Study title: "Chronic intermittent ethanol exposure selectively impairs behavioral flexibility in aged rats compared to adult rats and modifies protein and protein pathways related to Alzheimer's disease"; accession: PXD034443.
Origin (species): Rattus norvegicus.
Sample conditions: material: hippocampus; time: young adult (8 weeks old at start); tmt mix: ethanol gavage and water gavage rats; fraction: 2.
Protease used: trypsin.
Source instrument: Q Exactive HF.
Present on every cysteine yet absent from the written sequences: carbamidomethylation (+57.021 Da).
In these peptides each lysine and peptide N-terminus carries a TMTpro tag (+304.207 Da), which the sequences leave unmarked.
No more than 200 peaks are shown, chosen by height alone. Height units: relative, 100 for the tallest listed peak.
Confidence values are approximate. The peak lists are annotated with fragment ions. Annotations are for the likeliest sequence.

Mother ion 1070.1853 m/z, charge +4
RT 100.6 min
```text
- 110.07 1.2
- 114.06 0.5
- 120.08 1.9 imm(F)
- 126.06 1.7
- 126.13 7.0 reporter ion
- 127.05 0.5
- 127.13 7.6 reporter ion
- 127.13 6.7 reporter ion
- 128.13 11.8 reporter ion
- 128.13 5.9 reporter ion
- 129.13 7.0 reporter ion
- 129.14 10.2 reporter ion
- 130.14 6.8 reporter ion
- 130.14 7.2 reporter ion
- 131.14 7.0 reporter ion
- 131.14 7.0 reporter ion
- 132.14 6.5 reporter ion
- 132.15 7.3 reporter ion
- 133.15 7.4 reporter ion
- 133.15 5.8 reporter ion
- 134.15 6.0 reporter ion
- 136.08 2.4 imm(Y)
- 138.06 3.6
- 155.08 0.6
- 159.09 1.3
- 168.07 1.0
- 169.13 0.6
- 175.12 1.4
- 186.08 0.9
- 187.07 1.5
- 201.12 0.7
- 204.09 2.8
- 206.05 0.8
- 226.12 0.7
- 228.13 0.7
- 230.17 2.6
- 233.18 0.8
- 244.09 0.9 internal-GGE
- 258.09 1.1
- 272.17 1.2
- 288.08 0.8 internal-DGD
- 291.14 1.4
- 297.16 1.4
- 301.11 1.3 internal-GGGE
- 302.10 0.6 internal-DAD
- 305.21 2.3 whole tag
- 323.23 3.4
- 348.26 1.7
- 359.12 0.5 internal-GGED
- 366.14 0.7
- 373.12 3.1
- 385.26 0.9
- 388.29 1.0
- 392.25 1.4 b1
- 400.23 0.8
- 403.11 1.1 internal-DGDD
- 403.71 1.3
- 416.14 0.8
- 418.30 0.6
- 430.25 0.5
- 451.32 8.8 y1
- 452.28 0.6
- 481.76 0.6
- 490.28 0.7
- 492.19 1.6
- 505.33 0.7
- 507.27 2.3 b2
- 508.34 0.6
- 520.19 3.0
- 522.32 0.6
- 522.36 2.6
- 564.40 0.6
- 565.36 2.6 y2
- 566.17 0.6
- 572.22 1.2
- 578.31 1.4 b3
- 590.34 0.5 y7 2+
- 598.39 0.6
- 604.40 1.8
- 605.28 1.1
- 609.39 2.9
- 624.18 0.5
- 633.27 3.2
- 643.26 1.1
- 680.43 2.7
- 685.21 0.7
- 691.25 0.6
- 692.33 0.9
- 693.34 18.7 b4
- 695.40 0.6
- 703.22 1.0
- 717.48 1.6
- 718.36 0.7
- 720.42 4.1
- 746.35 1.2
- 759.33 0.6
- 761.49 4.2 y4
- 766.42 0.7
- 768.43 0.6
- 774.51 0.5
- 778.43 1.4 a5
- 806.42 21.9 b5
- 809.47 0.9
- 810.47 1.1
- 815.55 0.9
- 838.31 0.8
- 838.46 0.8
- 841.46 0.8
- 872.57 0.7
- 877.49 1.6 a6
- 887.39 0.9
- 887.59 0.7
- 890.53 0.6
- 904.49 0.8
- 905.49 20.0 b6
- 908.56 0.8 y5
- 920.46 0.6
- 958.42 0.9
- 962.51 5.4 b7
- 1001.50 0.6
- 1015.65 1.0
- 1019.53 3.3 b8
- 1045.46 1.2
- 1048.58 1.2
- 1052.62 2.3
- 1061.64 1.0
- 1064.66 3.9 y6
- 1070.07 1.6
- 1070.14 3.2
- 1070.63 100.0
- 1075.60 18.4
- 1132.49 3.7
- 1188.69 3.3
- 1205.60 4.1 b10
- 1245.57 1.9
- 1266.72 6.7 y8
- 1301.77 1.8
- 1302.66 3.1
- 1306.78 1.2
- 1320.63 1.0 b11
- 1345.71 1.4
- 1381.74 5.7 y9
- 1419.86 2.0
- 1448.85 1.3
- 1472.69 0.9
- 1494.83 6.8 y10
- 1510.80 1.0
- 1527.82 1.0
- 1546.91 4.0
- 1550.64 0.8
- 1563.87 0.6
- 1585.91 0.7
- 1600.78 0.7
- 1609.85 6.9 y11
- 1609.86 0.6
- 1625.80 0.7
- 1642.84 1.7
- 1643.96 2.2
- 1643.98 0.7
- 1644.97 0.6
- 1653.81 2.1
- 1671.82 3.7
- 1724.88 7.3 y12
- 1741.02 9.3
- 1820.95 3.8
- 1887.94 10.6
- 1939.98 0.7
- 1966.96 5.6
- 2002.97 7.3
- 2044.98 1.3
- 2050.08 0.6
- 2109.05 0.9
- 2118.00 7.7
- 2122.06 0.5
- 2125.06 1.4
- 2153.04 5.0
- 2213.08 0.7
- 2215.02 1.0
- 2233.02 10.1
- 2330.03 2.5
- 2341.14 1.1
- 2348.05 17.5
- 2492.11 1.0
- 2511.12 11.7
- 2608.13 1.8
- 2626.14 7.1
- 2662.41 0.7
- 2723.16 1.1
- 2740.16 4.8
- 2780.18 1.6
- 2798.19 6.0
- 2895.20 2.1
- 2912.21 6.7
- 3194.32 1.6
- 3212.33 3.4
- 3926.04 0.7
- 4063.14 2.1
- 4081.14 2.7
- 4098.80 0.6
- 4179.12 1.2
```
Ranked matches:
#1 SDADLVGGGEDGDDY(ph)DDDDY(ph)DDIDSDRFPVNK (0.99)
Chemical formula: C160[13C]14H257N39[15N]4O78P2
Theoretical neutral mass: 4276.7292 Da
Error: -4.0 ppm
Matched intensity: 39%
Bond coverage: 21 of 31
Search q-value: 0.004
Observed mass: 4276.712 Da
Order not shown by the fragments: G9-E10, G12-Y20, P29-V30